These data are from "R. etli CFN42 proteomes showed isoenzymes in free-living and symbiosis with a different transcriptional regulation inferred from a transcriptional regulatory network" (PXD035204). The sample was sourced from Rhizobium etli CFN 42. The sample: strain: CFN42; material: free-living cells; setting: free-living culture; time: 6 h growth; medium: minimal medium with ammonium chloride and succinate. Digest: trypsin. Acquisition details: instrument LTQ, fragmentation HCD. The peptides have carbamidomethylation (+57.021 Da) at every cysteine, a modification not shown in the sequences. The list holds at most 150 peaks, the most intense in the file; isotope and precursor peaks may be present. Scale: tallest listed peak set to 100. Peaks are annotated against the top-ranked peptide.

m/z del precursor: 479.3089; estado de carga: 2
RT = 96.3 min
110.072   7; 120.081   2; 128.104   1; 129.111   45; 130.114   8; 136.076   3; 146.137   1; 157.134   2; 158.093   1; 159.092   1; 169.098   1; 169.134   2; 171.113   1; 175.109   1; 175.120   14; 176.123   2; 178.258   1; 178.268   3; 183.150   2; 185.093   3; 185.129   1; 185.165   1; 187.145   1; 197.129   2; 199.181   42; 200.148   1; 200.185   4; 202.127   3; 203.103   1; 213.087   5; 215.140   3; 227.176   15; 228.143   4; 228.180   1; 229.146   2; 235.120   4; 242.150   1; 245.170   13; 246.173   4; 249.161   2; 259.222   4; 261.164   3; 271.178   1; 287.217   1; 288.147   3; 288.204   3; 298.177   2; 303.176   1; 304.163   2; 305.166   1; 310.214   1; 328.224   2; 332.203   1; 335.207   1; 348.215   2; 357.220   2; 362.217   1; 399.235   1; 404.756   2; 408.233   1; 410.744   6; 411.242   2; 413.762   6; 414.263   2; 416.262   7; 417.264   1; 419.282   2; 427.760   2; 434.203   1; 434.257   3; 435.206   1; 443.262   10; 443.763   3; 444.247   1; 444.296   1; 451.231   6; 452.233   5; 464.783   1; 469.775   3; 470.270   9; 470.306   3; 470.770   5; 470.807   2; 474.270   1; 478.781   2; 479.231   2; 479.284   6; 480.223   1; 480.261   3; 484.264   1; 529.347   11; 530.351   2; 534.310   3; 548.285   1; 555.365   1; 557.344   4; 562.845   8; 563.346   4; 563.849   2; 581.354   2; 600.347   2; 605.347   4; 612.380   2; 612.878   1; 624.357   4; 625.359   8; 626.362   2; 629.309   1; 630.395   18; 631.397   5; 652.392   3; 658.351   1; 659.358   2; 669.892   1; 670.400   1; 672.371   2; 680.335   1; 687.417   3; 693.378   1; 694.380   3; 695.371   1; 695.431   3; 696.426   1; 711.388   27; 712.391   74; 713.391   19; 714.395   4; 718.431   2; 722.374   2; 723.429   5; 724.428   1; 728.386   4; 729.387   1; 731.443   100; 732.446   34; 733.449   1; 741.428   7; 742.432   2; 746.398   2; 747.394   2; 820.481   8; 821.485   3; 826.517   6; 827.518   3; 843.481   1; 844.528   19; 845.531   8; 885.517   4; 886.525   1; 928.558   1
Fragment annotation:
  175.12 y1 +R
  288.20 y2 +I
  416.26 y3 +Q
  529.35 y4 +L
  630.40 y5 +T
  731.44 y6 +T
  844.53 y7 +L
  227.18 b2 +IL
  328.22 b3 +T
  158.09 y1-NH3
  271.18 y2-NH3
  399.24 y3-NH3
  612.38 y5-H2O
  357.22 y6-H2O^2
  826.52 y7-H2O
  413.76 y7-H2O^2
  310.21 b3-H2O
  199.18 a2
  470.31 parent-H2O^2
  175.11 int TT-CO
  185.09 int TT-H2O
  187.15 int LT-CO
  197.13 int LT-H2O
  203.10 int TT
  215.14 int LT
  242.15 int LQ
  444.25 int TTLQ
  176.12 y1 M+1
  200.19 a2 M+1
  228.18 b2 M+1
  414.26 y7-H2O^2 M+1
  417.26 y3 M+1
  470.81 parent-H2O^2 M+1
  530.35 y4 M+1
  631.40 y5 M+1
  732.45 y6 M+1
  733.45 y6 M+2
  827.52 y7-H2O M+1
  845.53 y7 M+1
Plausible peptides: {"ILTTLQIR": "99%"}
Formula: C43H80N12O12; Theoretical neutral mass: 956.6019 Da; Matched intensity: 42%; Backbone bonds with an ion: 7 of 7; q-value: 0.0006; Observed mass: 956.603 Da; Order not shown by the fragments: none